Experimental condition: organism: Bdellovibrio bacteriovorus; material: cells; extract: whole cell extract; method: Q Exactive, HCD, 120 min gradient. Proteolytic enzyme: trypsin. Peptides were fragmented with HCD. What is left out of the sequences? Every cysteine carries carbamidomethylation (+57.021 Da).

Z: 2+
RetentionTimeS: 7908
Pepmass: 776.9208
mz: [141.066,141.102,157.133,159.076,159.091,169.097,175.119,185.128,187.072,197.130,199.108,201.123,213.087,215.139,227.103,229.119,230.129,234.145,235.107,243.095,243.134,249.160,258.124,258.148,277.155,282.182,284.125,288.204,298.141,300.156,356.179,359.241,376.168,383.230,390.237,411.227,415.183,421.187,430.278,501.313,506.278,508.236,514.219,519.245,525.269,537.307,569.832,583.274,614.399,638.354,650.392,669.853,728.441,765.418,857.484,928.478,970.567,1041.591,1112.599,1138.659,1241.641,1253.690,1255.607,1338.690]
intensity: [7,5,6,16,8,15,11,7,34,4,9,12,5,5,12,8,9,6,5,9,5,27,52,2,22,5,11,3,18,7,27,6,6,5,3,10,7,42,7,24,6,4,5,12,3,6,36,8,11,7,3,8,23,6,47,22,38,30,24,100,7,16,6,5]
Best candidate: GELDPALENLAAALR
Conf.: 99%
Mods: none | Chemical formula: C67H113N19O23 | Theoretical neutral mass: 1551.8257 Da | Mass error: +0.9 ppm | Protein's organism: Bdellovibrio bacteriovorus | Observed mass: 1551.827 Da
Fragment annotation: y1+ at 175.119 | y2+ at 288.204 | y3+ at 359.241 | y4+ at 430.278 | y5+ at 501.313 | y6+ at 614.399 | y7+ at 728.441 | y8+ at 857.484 | y9+ at 970.567 | y11+ at 1138.659 | y11++ at 569.832 | y12+ at 1253.690 | b2+ at 187.072 | b3+ at 300.156 | b4+ at 415.183 | b6+ at 583.274 | a2+ at 159.076 | int(PA-CO) at 141.102 | int(AL-CO) at 157.133 | int(PA) at 169.097 | int(AL) at 185.128 | int(LD-CO) at 201.123 | int(DP) at 213.087 | int(EL-CO) at 215.139 | int(LD) at 229.119 | int(EL) at 243.134 | int(PAL) at 282.182 | int(DPA) at 284.125 | int(PALE) at 411.227 | int(PALEN) at 525.269 | int(PALENL) at 638.354
Looks chimeric with: TDPEAIYDLFGVSK (2+), giving y2+ at 234.145 | y4+ at 390.237 | b5+ at 514.219 | y5+ at 537.307 | y6+ at 650.392 | y7+ at 765.418 | y8+ at 928.478 | y10+ at 1112.599 | y11+ at 1241.641 | y12+ at 1338.690